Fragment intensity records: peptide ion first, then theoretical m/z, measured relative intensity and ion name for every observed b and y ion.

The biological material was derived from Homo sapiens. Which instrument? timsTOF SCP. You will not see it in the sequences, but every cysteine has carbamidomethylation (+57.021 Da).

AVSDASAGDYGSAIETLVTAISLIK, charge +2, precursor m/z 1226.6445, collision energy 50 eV
460.313	100.0 [y4]
573.397	93.8 [y5]
602.278	81.4 [b7]
644.434	41.6 [y6]
659.299	62.0 [b8]
937.390	59.3 [b10]
1300.809	44.2 [y12]

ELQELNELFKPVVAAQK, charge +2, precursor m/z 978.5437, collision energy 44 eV
275.171	100.0 [y2]
346.208	42.6 [y3]
417.246	72.7 [y4]
500.235	49.4 [b4]
516.314	48.3 [y5]
613.319	29.5 [b5]
712.435	38.6 [y7]
727.362	47.2 [b6]
840.530	21.0 [y8]
856.405	36.4 [b7]
969.489	25.0 [b8]
987.599	40.9 [y9]
1100.683	26.1 [y10]
1116.557	17.0 [b9]
1343.768	39.8 [y12]

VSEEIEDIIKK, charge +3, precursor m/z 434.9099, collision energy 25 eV
275.208	99.3 [y2]
373.226	100.0 [y6^2]
388.292	45.5 [y3]
445.193	73.1 [b4]
494.290	85.8 [y8^2]
501.376	33.6 [y4]
558.277	48.5 [b5]
602.327	97.8 [y10^2]
616.403	43.3 [y5]
745.445	67.2 [y6]
858.529	45.5 [y7]
987.572	62.7 [y8]
1116.615	33.6 [y9]

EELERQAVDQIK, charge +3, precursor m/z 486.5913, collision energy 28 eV
259.092	30.1 [b2]
260.197	39.2 [y2]
337.198	37.5 [y6^2]
372.177	32.9 [b3]
388.255	42.3 [y3]
478.246	40.1 [b8^2]
479.277	97.9 [y8^2]
503.282	74.5 [y4]
543.799	100.0 [y9^2]
600.341	94.0 [y10^2]
602.351	64.2 [y5]
656.331	41.8 [b11^2]
657.320	17.6 [b5]
664.862	25.5 [y11^2]
673.388	29.3 [y6]
856.416	23.6 [b7]
1070.511	19.9 [b9]

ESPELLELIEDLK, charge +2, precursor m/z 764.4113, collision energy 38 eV
314.135	45.4 [b3]
375.224	39.5 [y3]
443.177	57.2 [b4]
504.266	90.1 [y4]
556.261	64.5 [b5]
617.350	100.0 [y5]
669.345	40.1 [b6]
730.435	53.3 [y6]
798.388	15.8 [b7]
859.477	57.2 [y7]
911.472	59.2 [b8]
972.561	30.9 [y8]
1024.556	38.8 [b9]
1085.645	38.2 [y9]
1311.741	48.7 [y11]

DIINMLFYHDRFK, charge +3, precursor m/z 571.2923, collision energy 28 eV
229.118	42.6 [b2]
294.181	44.6 [y2]
351.688	56.9 [y5^2]
450.282	55.9 [y3]
456.245	63.1 [b4]
506.754	100.0 [y7^2]
563.296	74.9 [y8^2]
565.309	38.5 [y4]
628.816	50.2 [y9^2]
685.837	78.5 [y10^2]
702.368	40.5 [y5]
742.379	78.5 [y11^2]
847.438	36.4 [b7]
865.432	23.6 [y6]
1012.500	30.8 [y7]
1125.584	30.2 [y8]
1256.625	50.8 [y9]

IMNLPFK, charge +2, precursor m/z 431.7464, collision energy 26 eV
245.132	74.4 [b2]
294.181	100.0 [y2]
391.234	94.2 [y3]
504.318	59.5 [y4]
618.361	50.4 [y5]
749.401	39.7 [y6]

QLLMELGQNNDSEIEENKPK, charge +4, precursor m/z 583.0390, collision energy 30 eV
244.166	69.1 [y2]
372.261	89.1 [y3]
372.698	21.8 [y6^2]
486.274	80.0 [b4]
615.317	100.0 [b5]
744.389	86.4 [y6]
857.473	76.3 [y7]
913.481	66.4 [b8]
986.515	40.0 [y8]

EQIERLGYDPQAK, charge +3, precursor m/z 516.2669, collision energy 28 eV
218.150	32.2 [y2]
258.108	16.7 [b2]
346.208	14.7 [y3]
443.261	100.0 [y4]
495.256	19.7 [b8^2]
524.283	53.1 [y9^2]
558.288	59.9 [y5]
588.804	96.5 [y10^2]
645.346	62.8 [y11^2]
656.336	14.5 [b5]
709.375	21.2 [y12^2]
721.352	29.9 [y6]
778.373	19.7 [y7]
826.442	12.0 [b7]
989.505	12.5 [b8]

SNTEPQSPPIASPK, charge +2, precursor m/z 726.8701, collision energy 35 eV
303.130	59.8 [b3]
432.173	72.8 [b4]
709.424	65.2 [y7]
744.316	100.0 [b7]
796.456	50.0 [y8]
1021.568	56.5 [y10]

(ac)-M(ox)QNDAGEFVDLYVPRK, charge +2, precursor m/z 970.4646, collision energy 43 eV
400.267	92.4 [y3]
432.155	36.1 [b3]
499.335	84.9 [y4]
547.182	100.0 [b4]
618.219	64.7 [b5]
662.398	42.8 [y5]
775.482	33.6 [y6]
804.283	84.0 [b7]
890.509	53.8 [y7]
951.351	37.8 [b8]
989.578	42.8 [y8]

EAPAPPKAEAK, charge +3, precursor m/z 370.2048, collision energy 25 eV
322.192	66.5 [y6^2]
347.193	54.9 [y3]
370.719	77.2 [y7^2]
381.711	63.1 [b8^2]
406.237	73.4 [y8^2]
418.230	67.8 [y4]
454.764	42.5 [y9^2]
546.325	32.2 [y5]
643.377	100.0 [y6]
691.377	39.5 [b7]
740.430	52.8 [y7]
762.414	35.2 [b8]
811.467	30.5 [y8]

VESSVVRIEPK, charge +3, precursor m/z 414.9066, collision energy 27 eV
244.166	64.3 [y2]
486.292	23.6 [y4]
507.801	100.0 [y9^2]
642.393	27.9 [y5]
840.530	23.6 [y7]
927.562	32.2 [y8]
1014.594	36.4 [y9]

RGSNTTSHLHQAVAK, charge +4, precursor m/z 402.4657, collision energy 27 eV
258.630	100.0 [b5^2]
301.162	78.4 [b3]
415.205	76.2 [b4]
421.199	56.2 [b8^2]
516.253	37.8 [b5]
516.314	44.9 [y5]
653.373	43.8 [y6]
704.332	50.3 [b7]